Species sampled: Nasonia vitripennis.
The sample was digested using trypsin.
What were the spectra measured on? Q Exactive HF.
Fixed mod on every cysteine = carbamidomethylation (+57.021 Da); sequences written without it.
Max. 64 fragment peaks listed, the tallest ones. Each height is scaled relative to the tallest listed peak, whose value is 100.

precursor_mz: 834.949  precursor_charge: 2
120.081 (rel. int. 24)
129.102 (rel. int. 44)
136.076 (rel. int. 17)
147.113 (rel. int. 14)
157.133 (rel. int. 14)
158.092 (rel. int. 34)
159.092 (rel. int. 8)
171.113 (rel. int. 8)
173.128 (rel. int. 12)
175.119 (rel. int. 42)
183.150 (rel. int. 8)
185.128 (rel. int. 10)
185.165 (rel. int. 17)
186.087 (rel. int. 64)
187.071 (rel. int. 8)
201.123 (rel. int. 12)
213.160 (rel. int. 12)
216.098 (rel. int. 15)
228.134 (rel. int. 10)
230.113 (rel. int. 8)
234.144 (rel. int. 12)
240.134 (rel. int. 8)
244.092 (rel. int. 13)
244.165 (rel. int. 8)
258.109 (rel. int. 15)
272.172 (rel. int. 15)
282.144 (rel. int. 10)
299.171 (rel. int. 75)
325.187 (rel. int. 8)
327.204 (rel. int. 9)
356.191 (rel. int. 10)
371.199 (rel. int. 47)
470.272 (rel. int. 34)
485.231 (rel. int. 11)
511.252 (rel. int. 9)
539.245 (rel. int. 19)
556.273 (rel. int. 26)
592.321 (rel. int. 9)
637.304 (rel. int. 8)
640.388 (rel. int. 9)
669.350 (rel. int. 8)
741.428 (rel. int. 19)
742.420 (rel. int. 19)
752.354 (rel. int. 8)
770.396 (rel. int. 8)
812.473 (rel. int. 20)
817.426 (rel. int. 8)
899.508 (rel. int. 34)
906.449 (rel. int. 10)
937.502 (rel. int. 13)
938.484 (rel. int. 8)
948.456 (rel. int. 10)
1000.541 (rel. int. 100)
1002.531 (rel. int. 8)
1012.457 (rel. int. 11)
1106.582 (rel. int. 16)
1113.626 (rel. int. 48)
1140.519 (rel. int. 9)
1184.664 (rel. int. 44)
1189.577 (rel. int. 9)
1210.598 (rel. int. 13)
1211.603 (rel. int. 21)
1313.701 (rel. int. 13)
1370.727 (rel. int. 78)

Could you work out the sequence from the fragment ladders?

The 2+ precursor at m/z 834.949 corresponds to a neutral mass of 1667.883 Da.

For the y series, read from the C-terminus and start from water plus a proton (19.018):
y1 147.113: +128.095 = K
y2 234.144: +87.031 = S
y3 371.199: +137.055 = H
y4 470.272: +99.073 = V
y6 640.388: +170.116 = possibly A + V, or G + L/I
y7 741.428: +101.040 = T
y8 812.473: +71.045 = A
y9 899.508: +87.035 = S
y10 1000.541: +101.033 = T
y11 1113.626: +113.085 = L/I
y12 1184.664: +71.038 = A
y13 1313.701: +129.037 = E
y14 1370.727: +57.026 = G
Intact peptide (MH+) less the final y ion: 298.16 = a gap that this step does not resolve

b ions: N-terminus first, starting mass one proton (1.007):
b2 186.087: +185.080 = possibly A + N, or G + Q
b3 299.171: +113.084 = L/I
b4 356.191: +57.020 = G
b5 485.231: +129.040 = E
b6 556.273: +71.042 = A
b7 669.350: +113.077 = L/I
b8 770.396: +101.046 = T

Reading, N- to C-terminus: <gap 185.080>LGEALTSAT<gap 170.116>VHSK (unresolved stretches are given as masses). L stands for leucine or isoleucine, which have the same mass.

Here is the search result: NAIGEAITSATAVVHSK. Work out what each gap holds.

185.080: NA, 185.080 by calculation
170.116: AV, 170.106 by calculation
Whole peptide: calculated 1667.884 Da, measured 1667.883.

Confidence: 0.99
Peak assignments: 1000.541 y10 | 1370.727 y14 | 299.171 b3 | 186.087 b2 | 1113.626 y11 | 371.199 y3 | 1184.664 y12 | 129.102 y1-H2O | 899.508 y9 | 470.272 y4 | 158.092 a2 | 556.273 b6 | 812.473 y8 | 741.428 y7 | 539.245 b6-NH3 | 742.420 y15^2 | 258.109 GEA internal | 157.133 AI-CO internal | 147.113 y1 | 1313.701 y13 | 234.144 y2 | 485.231 b5 | 282.144 b3-NH3 | 185.128 AI internal | 356.191 b4 | 640.388 y6 | 770.396 b8 | 187.071 GE internal | 669.350 b7 | 171.113 IG internal